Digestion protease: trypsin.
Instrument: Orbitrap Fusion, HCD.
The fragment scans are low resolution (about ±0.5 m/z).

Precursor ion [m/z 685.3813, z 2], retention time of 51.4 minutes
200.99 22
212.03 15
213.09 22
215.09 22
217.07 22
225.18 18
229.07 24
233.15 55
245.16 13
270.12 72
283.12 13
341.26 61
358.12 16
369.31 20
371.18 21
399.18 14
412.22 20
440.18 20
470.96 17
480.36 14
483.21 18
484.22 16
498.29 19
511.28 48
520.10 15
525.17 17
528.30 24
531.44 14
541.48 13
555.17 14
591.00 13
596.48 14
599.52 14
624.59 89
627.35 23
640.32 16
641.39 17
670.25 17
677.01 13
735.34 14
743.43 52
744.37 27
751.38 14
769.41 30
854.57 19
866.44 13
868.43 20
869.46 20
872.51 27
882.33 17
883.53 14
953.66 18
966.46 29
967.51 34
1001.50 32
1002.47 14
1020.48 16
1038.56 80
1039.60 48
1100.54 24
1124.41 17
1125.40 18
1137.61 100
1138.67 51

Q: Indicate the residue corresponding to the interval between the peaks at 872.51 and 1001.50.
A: With a residue mass of 129.04, glutamate (E) matches the gap of 128.99.

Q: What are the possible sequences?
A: {"VGIVEEPDKAVLT": "firm"}

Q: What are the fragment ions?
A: 233.15: y2 | 270.12: b3 | 341.26: a4 | 369.31: b4 | 480.36: b5-H2O | 498.29: b5 | 531.44: y5 | 627.35: b6 | 743.43: y7 | 744.37: y7 M+1 | 872.51: y8 | 967.51: b9 | 1001.50: y9 | 1002.47: y9 M+1 | 1020.48: b10-H2O | 1038.56: b10 | 1039.60: b10 M+1 | 1100.54: y10 | 1137.61: b11 | 1138.67: b11 M+1

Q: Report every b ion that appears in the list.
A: b3, b4, b5, b6, b9, b10 and b11.

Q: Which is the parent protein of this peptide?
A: Bifunctional monothiol glutaredoxin-S16, chloroplastic (GRXS16, Q8H7F6), residues 128 to 140 (not unique: other genes encoding it, 1).

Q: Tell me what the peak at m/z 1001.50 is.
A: Ion y9 is the peak at m/z 1001.50: the last 9 residues (EEPDKAVLT), charge 1+.

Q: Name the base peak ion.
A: That's b11 at m/z 1137.61, in other words the first 11 residues (VGIVEEPDKAV), charge 1+.